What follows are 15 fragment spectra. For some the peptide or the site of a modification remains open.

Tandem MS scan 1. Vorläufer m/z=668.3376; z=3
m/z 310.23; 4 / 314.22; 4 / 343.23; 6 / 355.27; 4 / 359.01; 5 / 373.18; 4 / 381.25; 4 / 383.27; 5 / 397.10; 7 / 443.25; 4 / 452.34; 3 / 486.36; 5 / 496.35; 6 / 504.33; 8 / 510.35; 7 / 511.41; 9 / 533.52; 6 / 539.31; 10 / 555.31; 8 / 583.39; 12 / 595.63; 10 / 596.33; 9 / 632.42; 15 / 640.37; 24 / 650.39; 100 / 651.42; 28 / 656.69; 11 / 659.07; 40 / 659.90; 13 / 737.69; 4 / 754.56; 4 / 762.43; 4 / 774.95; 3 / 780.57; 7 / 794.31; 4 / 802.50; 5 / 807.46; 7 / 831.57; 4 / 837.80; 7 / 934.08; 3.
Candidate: EAQAEK(+8.01)DSDTLTK(+8.01)DASAAK(+8.01) - 85%
Precursor error: -0.4 ppm | Protein match: Uncharacterized protein (NWMN_1631, A0A0H3KH29) | Neutral mass: 2001.991 Da
Peak labels: 807.46 y8 | 511.41 y10^2 | 802.50 y15^2 | 774.95 b14^2 | 762.43 b7-H2O | 640.37 b12-H2O^2

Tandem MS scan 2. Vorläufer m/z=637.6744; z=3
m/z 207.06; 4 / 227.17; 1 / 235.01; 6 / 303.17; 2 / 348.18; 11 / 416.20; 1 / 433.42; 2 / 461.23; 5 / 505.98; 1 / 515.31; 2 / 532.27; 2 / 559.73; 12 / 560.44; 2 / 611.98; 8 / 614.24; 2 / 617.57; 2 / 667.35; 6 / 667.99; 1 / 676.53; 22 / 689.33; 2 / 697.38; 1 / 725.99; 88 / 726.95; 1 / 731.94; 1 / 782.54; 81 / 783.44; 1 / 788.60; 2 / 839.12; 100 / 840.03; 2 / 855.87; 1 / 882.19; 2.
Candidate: AYLLVEPDLTFDK(+8.01)NEK(+8.01) - 90%
Precursor error: +0.3 ppm | Neutral mass: 1910.001 Da
Peak labels: 611.98 y10^2 | 676.53 y11^2 | 725.99 y12^2 | 782.54 y13^2 | 839.12 y14^2 | 559.73 y14^3 | 614.24 y15^3 | 235.01 b2 | 348.18 b3 | 461.23 b4 | 560.44 b5 | 667.35 y11-H2O^2 | 207.06 a2

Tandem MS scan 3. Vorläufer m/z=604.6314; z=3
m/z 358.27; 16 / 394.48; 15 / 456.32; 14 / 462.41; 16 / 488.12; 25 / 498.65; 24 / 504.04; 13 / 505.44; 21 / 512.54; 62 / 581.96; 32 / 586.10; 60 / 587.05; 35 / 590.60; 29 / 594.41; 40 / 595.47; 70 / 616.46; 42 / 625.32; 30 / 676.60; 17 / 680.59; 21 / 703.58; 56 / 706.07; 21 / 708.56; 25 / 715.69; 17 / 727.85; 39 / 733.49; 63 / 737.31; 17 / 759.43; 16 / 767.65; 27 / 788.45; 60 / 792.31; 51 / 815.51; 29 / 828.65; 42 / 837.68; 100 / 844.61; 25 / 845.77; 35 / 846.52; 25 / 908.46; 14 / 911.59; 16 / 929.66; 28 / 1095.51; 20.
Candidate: VNHFDPSNIYINENK(+8.01) - 60%
Neutral mass: 1810.872 Da
Peak labels: 512.54 y4 | 625.32 y5 | 788.45 y6 | 911.59 b8 | 456.32 b8^2 | 594.41 b10^2 | 595.47 b5-H2O | 504.04 b9-H2O^2

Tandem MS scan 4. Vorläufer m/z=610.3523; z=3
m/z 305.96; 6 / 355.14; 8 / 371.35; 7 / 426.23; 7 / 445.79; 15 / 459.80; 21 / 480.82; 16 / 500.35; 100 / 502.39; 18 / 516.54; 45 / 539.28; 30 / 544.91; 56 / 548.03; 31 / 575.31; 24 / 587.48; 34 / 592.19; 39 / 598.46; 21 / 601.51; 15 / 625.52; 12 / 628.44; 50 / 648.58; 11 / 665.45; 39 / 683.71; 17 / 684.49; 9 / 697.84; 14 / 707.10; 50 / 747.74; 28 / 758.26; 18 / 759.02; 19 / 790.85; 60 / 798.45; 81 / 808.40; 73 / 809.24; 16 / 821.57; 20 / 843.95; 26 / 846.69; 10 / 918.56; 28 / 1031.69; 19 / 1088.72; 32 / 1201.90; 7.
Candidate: AAAVQIHNLLGIQPFAR(+10.01) - 99%
Precursor error: +0.2 ppm | Protein match: 3-hydroxy-3-methylglutaryl coenzyme A synthase (mvaS, A0A0H3KAI2) | Neutral mass: 1828.035 Da
Peak labels: 500.35 y4 | 628.44 y5 | 371.35 y6^2 | 798.45 y7 | 426.23 y11^3 | 759.02 y13^2 | 808.40 y14^2 | 843.95 y15^2 | 918.56 b9 | 459.80 b9^2 | 1031.69 b10 | 516.54 b10^2 | 1088.72 b11 | 544.91 b11^2 | 1201.90 b12 | 601.51 b12^2 | 665.45 b13^2

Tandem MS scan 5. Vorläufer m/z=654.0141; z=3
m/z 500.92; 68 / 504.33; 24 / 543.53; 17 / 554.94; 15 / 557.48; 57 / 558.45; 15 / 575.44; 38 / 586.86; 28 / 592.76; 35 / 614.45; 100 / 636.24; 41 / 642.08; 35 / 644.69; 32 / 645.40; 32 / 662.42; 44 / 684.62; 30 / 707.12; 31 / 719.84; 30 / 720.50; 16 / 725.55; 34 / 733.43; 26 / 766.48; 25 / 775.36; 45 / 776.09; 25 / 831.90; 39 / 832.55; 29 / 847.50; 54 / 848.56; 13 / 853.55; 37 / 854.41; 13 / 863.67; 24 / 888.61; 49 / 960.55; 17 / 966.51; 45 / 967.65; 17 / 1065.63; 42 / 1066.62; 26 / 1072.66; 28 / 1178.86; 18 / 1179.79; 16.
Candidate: ALILHADHELNASAFTAR(+10.01) - 99%
Precursor error: +0.1 ppm | Protein match: Citrate synthase (citZ, A0A0H3K8Z0) | Neutral mass: 1959.020 Da
Peak labels: 504.33 y4 | 575.44 y5 | 662.42 y6 | 733.43 y7 | 847.50 y8 | 960.55 y9 | 707.12 y13^2 | 775.36 y14^2 | 831.90 y15^2 | 500.92 b9^2 | 557.48 b10^2 | 766.48 y14-H2O^2 | 719.84 b14-H2O^2 | 592.76 y16^3 or b17^3 | 888.61 y16^2 or b17^2 | 848.56 y8+i

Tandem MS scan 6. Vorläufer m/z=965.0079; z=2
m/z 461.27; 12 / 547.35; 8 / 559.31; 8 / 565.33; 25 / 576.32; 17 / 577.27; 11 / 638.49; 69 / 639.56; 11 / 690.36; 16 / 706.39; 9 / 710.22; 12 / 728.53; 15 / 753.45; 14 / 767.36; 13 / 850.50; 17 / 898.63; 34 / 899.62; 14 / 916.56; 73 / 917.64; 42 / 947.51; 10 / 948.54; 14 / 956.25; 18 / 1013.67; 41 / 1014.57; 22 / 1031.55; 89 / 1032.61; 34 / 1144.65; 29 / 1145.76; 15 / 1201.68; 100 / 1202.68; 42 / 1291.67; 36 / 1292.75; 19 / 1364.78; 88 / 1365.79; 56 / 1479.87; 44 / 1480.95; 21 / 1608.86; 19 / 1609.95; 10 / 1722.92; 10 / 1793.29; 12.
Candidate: K(+8.01)ALEDYGIDYDQIIVR(+10.01) - 99%
Precursor error: +0.1 ppm | Protein match: Universal stress protein family protein (NWMN_1600, A0A0H3K8R0) | Neutral mass: 1928.001 Da
Peak labels: 638.49 y5 | 753.45 y6 | 916.56 y7 | 1031.55 y8 | 1144.65 y9 | 1201.68 y10 | 1364.78 y11 | 1479.87 y12 | 1608.86 y13 | 565.33 b5 | 728.53 b6 | 898.63 b8 | 1013.67 b9 | 1291.67 b11 | 547.35 b5-H2O | 767.36 b7-H2O | 956.25 prec-H2O^2 | 639.56 y5+i | 899.62 b8+i | 917.64 y7+i | 1032.61 y8+i | 1145.76 y9+i | 1202.68 y10+i | 1292.75 b11+i | 1365.79 y11+i | 1480.95 y12+i | 1609.95 y13+i

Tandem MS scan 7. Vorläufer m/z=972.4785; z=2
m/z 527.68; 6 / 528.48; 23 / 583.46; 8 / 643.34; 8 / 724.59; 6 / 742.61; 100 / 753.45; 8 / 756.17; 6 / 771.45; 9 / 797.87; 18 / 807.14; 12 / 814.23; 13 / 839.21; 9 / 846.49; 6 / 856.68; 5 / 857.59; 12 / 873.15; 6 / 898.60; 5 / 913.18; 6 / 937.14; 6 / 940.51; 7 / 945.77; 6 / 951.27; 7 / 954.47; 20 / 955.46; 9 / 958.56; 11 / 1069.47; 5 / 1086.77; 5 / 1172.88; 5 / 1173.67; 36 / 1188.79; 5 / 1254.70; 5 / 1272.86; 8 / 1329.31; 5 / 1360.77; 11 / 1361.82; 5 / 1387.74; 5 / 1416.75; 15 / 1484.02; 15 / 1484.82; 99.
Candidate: MTVQPDVSQSDIDPLYK(+8.01) - 99%
Precursor error: -0.7 ppm | Protein match: Uncharacterized protein (NWMN_2063, A0A0H3KE83) | Neutral mass: 1942.942 Da
Peak labels: 528.48 y4 | 643.34 y5 | 958.56 y8 | 1086.77 y9 | 1173.67 y10 | 1272.86 y11 | 1387.74 y12 | 1484.82 y13 | 742.61 y13^2 | 807.14 y14^2 | 856.68 y15^2 | 771.45 b7 | 1188.79 b11 | 1416.75 b13 | 940.51 y8-H2O | 1254.70 y11-H2O | 797.87 y14-H2O^2 | 753.45 b7-H2O

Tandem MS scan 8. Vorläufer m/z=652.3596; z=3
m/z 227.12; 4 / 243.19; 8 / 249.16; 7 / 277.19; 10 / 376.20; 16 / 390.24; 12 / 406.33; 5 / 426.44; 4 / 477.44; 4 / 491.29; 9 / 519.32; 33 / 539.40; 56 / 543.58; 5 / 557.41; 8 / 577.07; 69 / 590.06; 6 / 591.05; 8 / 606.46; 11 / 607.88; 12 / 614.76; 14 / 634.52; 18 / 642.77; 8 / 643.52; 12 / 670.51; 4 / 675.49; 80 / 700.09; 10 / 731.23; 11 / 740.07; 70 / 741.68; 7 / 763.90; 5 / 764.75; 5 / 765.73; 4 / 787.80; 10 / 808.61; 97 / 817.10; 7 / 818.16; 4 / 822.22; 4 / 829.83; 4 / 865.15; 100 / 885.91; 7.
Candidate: LIIHEPTR(+10.01)DEAIMAGIR(+10.01) - 99%
Precursor error: -0.2 ppm | Neutral mass: 1954.057 Da
Peak labels: 426.44 y4 | 557.41 y5 | 670.51 y6 | 675.49 y12^2 | 740.07 y13^2 | 808.61 y14^2 | 865.15 y15^2 | 614.76 y16^3 | 227.12 b2 | 606.46 b5 | 543.58 b9^2 | 607.88 b10^2 | 643.52 b11^2 | 700.09 b12^2 | 885.91 b16^2 | 591.05 b16^3 | 634.52 b11-H2O^2 | 539.40 y14^3 or y5-H2O

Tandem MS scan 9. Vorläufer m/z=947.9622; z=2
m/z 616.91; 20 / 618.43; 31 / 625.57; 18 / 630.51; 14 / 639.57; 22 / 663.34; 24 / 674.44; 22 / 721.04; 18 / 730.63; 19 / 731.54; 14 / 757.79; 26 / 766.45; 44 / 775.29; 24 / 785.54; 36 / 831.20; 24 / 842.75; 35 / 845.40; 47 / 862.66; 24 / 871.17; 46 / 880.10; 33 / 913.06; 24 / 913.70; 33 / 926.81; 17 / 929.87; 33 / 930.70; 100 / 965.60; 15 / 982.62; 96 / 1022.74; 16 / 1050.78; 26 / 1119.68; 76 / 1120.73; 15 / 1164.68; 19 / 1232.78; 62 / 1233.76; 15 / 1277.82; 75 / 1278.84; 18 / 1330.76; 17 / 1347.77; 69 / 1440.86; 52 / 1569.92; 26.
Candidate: SFEAIDLHHNIYENGK(+8.01) - 99%
Precursor error: -0.1 ppm | Protein match: Nicotinate phosphoribosyltransferase (nadC, A0A0H3K9A0) | Neutral mass: 1893.910 Da
Peak labels: 618.43 y5 | 731.54 y6 | 845.40 y7 | 982.62 y8 | 1119.68 y9 | 1232.78 y10 | 616.91 y10^2 | 1347.77 y11 | 674.44 y11^2 | 766.45 y13^2 | 831.20 y14^2 | 663.34 b6 | 913.70 b8 | 1050.78 b9 | 1164.68 b10 | 1277.82 b11 | 639.57 b11^2 | 1440.86 b12 | 721.04 b12^2 | 1569.92 b13 | 785.54 b13^2 | 842.75 b14^2 | 871.17 b15^2 | 965.60 y8-NH3 | 1330.76 y11-NH3 | 1120.73 y9+i | 1233.76 y10+i | 1278.84 b11+i

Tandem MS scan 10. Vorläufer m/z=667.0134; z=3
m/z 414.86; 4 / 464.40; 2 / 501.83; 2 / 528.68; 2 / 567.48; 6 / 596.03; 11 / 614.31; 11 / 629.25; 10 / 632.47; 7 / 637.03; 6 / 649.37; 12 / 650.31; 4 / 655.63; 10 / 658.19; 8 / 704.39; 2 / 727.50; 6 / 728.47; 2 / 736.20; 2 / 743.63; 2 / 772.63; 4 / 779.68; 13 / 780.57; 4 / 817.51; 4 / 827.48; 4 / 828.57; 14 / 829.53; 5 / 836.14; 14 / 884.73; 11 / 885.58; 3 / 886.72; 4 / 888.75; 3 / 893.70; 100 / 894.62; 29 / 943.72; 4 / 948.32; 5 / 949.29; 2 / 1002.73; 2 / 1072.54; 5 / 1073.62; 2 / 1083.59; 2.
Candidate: NVDLSK(+8.01)YDEVTIYC(+57.02)K(+8.01)K(+8.01) - 99%
Precursor error: -0.5 ppm | Protein match: Uncharacterized protein (NWMN_0677, A0A0H3K7H0) | Neutral mass: 1998.018 Da
Peak labels: 614.31 y4 | 727.50 y5 | 779.68 y12^2 | 836.14 y13^2 | 893.70 y14^2 | 596.03 y14^3 | 629.25 y15^3 | 1072.54 b9 | 637.03 b11^2 | 884.73 y14-H2O^2 | 828.57 y6 or b7 | 728.47 y5+i | 1073.62 b9+i

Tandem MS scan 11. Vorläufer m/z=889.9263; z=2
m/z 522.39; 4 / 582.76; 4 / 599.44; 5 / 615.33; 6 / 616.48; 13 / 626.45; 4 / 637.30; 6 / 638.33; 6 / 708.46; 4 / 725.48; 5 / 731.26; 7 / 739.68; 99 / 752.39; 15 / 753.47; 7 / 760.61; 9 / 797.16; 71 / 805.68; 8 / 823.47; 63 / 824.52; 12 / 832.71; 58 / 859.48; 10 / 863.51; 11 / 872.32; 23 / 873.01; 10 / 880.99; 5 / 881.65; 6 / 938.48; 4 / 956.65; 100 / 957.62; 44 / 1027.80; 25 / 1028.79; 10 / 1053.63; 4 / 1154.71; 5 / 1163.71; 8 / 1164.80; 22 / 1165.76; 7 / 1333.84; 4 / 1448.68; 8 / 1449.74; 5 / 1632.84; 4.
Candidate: DAN(+0.98)GQQHAPGWGLDALK - 90%
Precursor error: -0.2 ppm | Protein match: Uncharacterized protein (NWMN_0347, A0A0H3K6W6) | Neutral mass: 1777.838 Da
Peak labels: 616.48 y6 | 859.48 y8 | 956.65 y9 | 1027.80 y10 | 1164.80 y11 | 739.68 y14^2 | 797.16 y15^2 | 832.71 y16^2 | 615.33 b6 | 752.39 b7 | 823.47 b8 | 1163.71 b11 | 1333.84 b13 | 1448.68 b14 | 760.61 b15^2 | 1632.84 b16 | 599.44 y6-NH3 | 938.48 y9-H2O | 880.99 prec-H2O^2 | 753.47 b7+i | 824.52 b8+i | 957.62 y9+i | 1028.79 y10+i | 1165.76 y11+i | 1449.74 b14+i

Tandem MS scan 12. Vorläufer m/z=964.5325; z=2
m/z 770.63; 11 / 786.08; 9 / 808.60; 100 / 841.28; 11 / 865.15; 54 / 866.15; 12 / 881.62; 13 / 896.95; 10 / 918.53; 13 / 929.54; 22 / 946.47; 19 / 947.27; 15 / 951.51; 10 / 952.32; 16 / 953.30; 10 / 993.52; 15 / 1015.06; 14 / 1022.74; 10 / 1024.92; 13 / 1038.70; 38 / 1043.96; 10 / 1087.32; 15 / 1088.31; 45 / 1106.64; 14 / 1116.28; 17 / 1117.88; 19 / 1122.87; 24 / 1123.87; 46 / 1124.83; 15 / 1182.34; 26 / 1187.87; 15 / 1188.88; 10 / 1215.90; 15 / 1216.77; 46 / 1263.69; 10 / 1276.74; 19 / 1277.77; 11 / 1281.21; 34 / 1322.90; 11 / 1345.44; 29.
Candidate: VVLPLEGLIDMDKEISR selected as M+1 - 65%
Neutral mass: 1927.050 Da (M+1 peak)
Peak labels: 993.52 y8 | 1106.64 y9 | 1276.74 y11 | 808.60 y14^2 | 865.15 y15^2

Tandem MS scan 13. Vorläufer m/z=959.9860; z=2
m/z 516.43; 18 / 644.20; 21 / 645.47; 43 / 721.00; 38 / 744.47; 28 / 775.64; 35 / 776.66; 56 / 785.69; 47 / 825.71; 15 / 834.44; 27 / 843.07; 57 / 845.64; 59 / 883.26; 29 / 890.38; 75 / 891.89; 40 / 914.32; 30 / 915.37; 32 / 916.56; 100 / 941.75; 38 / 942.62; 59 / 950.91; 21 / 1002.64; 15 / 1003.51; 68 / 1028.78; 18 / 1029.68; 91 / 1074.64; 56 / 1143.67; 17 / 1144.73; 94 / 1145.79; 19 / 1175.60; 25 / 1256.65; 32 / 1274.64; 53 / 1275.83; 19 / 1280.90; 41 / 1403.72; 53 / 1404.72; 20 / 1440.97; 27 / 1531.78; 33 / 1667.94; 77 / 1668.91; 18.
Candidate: YADEC(+57.02)K(+8.01)DIATVEQK(+8.01)PK(+8.01) - 99%
Precursor error: +0.3 ppm | Protein match: Translation initiation factor IF-3 (infC, A6QHL4) | Neutral mass: 1917.957 Da
Peak labels: 516.43 y4 | 645.47 y5 | 744.47 y6 | 845.64 y7 | 916.56 y8 | 1029.68 y9 | 1144.73 y10 | 1280.90 y11 | 1440.97 y12 | 721.00 y12^2 | 785.69 y13^2 | 843.07 y14^2 | 890.38 b7 | 1003.51 b8 | 1074.64 b9 | 1175.60 b10 | 1274.64 b11 | 1403.72 b12 | 1531.78 b13 | 1667.94 b14 | 883.26 b15^2 | 1256.65 b11-H2O | 950.91 prec-H2O^2 | 1145.79 y10+i | 1275.83 b11+i | 1404.72 b12+i | 1668.91 b14+i

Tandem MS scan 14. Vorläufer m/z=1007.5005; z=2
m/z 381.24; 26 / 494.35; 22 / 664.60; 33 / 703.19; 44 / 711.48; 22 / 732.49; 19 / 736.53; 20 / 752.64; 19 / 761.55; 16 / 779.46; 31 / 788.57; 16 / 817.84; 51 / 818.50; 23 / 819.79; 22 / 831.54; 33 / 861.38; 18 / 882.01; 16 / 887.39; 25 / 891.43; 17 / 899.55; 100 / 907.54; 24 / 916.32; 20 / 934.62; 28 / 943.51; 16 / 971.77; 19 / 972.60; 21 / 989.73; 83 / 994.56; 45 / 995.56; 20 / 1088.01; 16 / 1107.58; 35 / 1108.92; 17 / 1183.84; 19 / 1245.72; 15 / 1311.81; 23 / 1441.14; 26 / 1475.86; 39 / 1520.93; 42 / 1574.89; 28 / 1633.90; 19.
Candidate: SEYH(+57.02)EQYLKDAVLSFK - 70%
Neutral mass: 2012.986 Da
Peak labels: 381.24 y3 | 494.35 y4 | 664.60 y6 | 779.46 y7 | 907.54 y8 | 1183.84 y10 | 1311.81 y11 | 899.55 y14^2 | 703.19 b5 | 831.54 b6 | 994.56 b7 | 1107.58 b8 | 711.48 b11^2 | 1520.93 b12 | 1633.90 b13 | 934.62 b15^2 | 761.55 y7-H2O | 817.84 y13^2 or b13^2 | 995.56 b7+i

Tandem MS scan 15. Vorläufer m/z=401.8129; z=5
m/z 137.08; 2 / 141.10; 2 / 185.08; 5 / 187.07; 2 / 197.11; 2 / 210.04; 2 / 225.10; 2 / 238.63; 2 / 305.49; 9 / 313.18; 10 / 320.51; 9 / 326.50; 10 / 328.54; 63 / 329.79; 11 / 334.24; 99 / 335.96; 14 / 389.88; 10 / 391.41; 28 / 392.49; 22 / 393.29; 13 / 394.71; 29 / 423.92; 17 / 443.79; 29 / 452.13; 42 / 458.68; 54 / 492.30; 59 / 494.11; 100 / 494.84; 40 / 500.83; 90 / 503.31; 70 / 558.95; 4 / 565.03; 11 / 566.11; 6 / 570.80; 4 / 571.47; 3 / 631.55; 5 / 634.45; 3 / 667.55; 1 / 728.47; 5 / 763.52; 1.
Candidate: ELEK(+8.01)R(+10.01)PYAPGQHGPNQR(+10.01) - 75%
Neutral mass: 2004.028 Da
Peak labels: 185.08 y1 | 313.18 y2 | 423.92 y7^2 | 452.13 y8^2 | 500.83 y9^2 | 334.24 y9^3 | 503.31 b8^2 | 335.96 b8^3 | 565.03 b15^3 | 571.47 b10-H2O^2

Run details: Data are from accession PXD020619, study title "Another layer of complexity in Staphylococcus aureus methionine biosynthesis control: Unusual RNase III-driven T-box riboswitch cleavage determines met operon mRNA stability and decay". Sample species: Staphylococcus aureus subsp. aureus str. Newman. Digestion was done with trypsin. Low-resolution MS/MS; allow 0.5 m/z on fragment masses.